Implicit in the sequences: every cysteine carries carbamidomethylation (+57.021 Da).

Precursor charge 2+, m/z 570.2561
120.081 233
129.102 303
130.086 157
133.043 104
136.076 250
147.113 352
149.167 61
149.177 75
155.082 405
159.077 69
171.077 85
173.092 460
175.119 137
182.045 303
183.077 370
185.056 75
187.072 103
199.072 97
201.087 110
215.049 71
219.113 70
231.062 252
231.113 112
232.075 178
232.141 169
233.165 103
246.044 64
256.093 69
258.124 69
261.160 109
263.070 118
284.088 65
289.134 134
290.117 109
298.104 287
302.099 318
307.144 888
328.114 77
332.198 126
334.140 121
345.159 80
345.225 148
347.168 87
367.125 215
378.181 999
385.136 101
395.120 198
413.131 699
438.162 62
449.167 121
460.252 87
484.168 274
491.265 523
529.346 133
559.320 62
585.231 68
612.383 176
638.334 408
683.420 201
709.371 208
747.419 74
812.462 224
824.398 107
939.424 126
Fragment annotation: 147.113 is y(1)+, 307.144 is y(2)+, 378.181 is y(3)+, 491.265 is y(4)+, 638.334 is y(5)+, 709.371 is y(6)+, 824.398 is y(7)+, 939.424 is y(8)+, 201.087 is b(2)+, 129.102 is y(1)-H2O+, 130.086 is y(1)-NH3+, 289.134 is y(2)-H2O+, 290.117 is y(2)-NH3+, 183.077 is b(2)-H2O+, 298.104 is b(3)-H2O+, 413.131 is b(4)-H2O+, 484.168 is b(5)-H2O+, 173.092 is a(2)+, 159.077 is AD-CO internal, 187.072 is AD internal, 219.113 is AF internal, 231.062 is DD internal, 232.075 is AC internal, 233.165 is FI-CO internal, 261.160 is FI internal, 302.099 is ADD internal, 332.198 is AFI internal, 334.140 is DAF internal, 345.159 is IAC internal, 449.167 is DDAF internal, 120.081 is Imm-F, 133.043 is Imm-C(cam)
Peptide: EADDAFIACK
Confidence: very strong, 99%
Molecular formula: C48H74N12O18S
Theoretical neutral mass: 1138.4965 Da
Share of listed intensity explained: 67%
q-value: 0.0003
From protein: PSP1 C-terminal domain protein (yaaT, D5REE9)
Residues: 104-113
Species: Fusobacterium nucleatum
Observed mass: 1138.498 Da

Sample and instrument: Species sampled: Fusobacterium nucleatum subsp. nucleatum ATCC 23726. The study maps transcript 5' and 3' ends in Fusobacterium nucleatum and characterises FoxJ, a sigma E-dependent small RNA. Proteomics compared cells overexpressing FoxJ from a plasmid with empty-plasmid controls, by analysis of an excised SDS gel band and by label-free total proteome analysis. Recorded for this sample: strain: ATCC 23726; material: cells; genome: NZ_CP028109.1. Cleavage enzyme: trypsin. Data were collected with HCD fragmentation on Orbitrap Fusion.